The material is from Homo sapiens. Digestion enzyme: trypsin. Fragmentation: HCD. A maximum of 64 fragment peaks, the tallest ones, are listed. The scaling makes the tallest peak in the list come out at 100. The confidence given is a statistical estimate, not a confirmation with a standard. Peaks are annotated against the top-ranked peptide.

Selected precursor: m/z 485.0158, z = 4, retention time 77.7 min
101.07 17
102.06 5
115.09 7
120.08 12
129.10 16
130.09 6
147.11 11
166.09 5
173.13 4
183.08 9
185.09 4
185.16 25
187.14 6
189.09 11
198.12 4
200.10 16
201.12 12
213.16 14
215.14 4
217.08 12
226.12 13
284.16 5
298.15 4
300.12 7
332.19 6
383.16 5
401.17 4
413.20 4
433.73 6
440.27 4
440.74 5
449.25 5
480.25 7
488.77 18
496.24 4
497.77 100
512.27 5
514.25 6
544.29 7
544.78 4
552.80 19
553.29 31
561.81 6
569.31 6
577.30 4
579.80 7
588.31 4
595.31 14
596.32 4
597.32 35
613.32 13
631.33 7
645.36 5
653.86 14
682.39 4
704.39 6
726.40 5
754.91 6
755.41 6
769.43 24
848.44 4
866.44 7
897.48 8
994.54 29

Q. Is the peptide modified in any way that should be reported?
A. Nope.

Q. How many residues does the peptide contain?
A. 17 residues long.

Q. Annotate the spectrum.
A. 101.07 (imm Q), 102.06 (imm E), 129.10 (y1-H2O), 130.09 (y1-NH3), 147.11 (y1), 173.13 (int(LS-CO)), 185.16 (a2), 187.14 (int(TL-CO)), 189.09 (int(SE-CO)), 198.12 (int(QP-CO)), 200.10 (int(AQ)), 201.12 (int(LS)), 213.16 (b2), 215.14 (int(TL)), 217.08 (int(SE)), 226.12 (int(QP)), 332.19 (y8^3), 440.27 (y3), 440.74 (y7-NH3^2), 449.25 (y7^2), 488.77 (y8-H2O^2), 497.77 (y8^2), 512.27 (b5-H2O), 552.80 (y9-H2O^2), 553.29 (y9-NH3^2), 561.81 (y9^2), 569.31 (y4), 588.31 (y10-H2O^2), 597.32 (y10^2), 631.33 (b6), 645.36 (y11-NH3^2), 653.86 (y11^2), 682.39 (y5), 704.39 (y12^2), 726.40 (b7-H2O), 754.91 (y13^2), 755.41 (y13^2+i), 769.43 (y6), 897.48 (y7), 994.54 (y8)

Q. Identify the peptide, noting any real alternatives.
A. VLSETTLAQPQSLERHK 99%

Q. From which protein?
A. UBX domain-containing protein 6 (UBXN6, Q9BZV1), residues 241 to 257.

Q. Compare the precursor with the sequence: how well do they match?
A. The theoretical m/z is 485.0167, which gives an error of -1.9 ppm.

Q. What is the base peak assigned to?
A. The signal at m/z 497.77 corresponds to y8^2, namely the last 8 residues (PQSLERHK), charge 2+.